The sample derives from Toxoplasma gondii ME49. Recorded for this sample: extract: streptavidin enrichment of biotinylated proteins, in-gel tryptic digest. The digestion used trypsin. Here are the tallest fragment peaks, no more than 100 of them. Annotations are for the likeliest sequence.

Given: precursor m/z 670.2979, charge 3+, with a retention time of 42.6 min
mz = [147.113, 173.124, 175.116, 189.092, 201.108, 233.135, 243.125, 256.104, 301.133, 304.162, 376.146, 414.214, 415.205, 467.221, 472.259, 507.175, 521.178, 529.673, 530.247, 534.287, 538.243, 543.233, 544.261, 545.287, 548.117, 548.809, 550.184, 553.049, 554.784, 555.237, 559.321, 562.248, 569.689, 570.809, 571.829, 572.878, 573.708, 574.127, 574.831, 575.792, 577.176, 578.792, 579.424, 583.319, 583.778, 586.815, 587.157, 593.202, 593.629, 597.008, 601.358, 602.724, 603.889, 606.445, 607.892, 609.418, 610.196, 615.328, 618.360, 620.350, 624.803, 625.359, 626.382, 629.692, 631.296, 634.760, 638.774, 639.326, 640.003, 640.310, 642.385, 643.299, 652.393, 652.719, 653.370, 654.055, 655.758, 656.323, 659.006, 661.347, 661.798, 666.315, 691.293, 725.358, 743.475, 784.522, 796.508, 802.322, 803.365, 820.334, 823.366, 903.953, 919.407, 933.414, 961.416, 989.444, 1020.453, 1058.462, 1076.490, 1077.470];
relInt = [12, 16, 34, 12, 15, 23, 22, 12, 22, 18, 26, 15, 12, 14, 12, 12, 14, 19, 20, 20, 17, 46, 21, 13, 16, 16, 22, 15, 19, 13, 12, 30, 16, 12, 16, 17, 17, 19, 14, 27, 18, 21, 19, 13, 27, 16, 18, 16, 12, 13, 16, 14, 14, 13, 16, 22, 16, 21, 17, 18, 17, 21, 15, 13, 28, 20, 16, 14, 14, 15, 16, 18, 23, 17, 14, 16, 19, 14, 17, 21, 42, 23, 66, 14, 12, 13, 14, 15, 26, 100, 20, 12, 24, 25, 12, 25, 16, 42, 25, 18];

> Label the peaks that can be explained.
820.334 y6, 691.293 y5, 1058.462 b9-H2O, 175.116 y1, 562.248 y4, 803.365 b6, 989.444 b8, 933.414 y7, 301.133 b2, 304.162 y2, 1020.453 y8, 802.322 y6-H2O, 640.310 b5, 414.214 b3, 467.221 y7²⁺

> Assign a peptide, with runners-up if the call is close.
{"YHLEPYDASLEEEEER": "99%"}